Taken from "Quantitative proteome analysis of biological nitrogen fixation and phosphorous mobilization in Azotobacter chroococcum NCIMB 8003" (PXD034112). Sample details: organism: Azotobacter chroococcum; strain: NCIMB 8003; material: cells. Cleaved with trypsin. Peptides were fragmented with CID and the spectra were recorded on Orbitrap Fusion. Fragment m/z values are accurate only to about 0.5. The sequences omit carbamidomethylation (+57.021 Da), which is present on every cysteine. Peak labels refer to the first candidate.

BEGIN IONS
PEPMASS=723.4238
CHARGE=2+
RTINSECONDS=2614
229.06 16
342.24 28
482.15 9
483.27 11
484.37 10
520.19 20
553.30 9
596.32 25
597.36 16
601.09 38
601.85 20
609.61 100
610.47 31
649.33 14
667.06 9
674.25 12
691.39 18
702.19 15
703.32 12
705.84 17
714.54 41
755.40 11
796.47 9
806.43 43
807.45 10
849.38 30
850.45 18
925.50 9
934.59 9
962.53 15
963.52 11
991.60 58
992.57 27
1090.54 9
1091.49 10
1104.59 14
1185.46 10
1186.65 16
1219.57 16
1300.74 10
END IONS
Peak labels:
| m/z | ion |
|---|---|
| 691.39 | y7 |
| 806.43 | y8 +D |
| 934.59 | y9 +K |
| 991.60 | y10 +G |
| 1104.59 | y11 +L |
| 553.30 | y11++ |
| 609.61 | y12++ +L |
| 229.06 | b2 +VE |
| 342.24 | b3 +L |
| 755.40 | b7 |
| 1186.65 | b12 |
| 714.54 | precursor-H2O++ |
| 807.45 | y8 M+1 |
| 992.57 | y10 M+1 |
Top candidate: VELLGKDGSSTVLK
Confidence in the match: 99%
Chemical formula: C63H112N16O22 | Error: +13.4 ppm | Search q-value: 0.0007 | Neutral mass: 1444.833 Da